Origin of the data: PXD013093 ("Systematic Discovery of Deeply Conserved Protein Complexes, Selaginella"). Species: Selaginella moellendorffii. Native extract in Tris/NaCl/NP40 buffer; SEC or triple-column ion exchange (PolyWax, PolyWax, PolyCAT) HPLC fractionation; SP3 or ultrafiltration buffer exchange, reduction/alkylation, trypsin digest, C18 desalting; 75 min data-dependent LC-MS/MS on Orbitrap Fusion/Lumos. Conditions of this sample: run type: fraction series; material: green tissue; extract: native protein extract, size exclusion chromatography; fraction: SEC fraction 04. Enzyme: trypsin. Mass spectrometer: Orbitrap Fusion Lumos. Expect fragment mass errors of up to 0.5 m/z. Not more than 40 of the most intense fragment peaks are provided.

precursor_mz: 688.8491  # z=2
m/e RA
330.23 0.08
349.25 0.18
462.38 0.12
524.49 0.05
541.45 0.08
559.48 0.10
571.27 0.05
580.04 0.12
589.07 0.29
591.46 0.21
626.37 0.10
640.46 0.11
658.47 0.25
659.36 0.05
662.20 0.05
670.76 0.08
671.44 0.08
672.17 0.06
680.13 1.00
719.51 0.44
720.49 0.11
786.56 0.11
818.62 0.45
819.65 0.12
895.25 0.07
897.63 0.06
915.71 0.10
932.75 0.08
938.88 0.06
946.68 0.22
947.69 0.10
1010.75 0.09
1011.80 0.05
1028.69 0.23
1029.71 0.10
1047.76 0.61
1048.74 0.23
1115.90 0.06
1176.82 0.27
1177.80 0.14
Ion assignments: 349.25 (y3 +SDK), 462.38 (y4 +L), 591.46 (y5 +E), 719.51 (y6 +Q), 818.62 (y7 +V), 946.68 (y8 +Q), 1047.76 (y9 +T), 524.49 (y9^2), 1176.82 (y10 +E), 589.07 (y10^2), 330.23 (b3 +SLE), 559.48 (b5 +TQ), 658.47 (b6 +V), 786.56 (b7 +Q), 915.71 (b8 +E), 1028.69 (b9 +L), 1115.90 (b10 +S), 580.04 (y10-H2O^2), 541.45 (b5-H2O), 640.46 (b6-H2O), 897.63 (b8-H2O), 1010.75 (b9-H2O), 680.13 (p-H2O^2), 659.36 (b6 iso1), 720.49 (y6 iso1), 819.65 (y7 iso1), 947.69 (y8 iso1), 1048.74 (y9 iso1), 1177.80 (y10 iso1)
Call: SLETQVQELSDK
Assignment confidence: 0.99
PTMs: none
Monoisotopic mass: 1375.6831 Da
Explained intensity: 89%
Backbone bonds with an ion: 9 of 11
Precursor neutral mass: 1375.684 Da
Order not fixed by the main ion series: S1-L2, D11-K12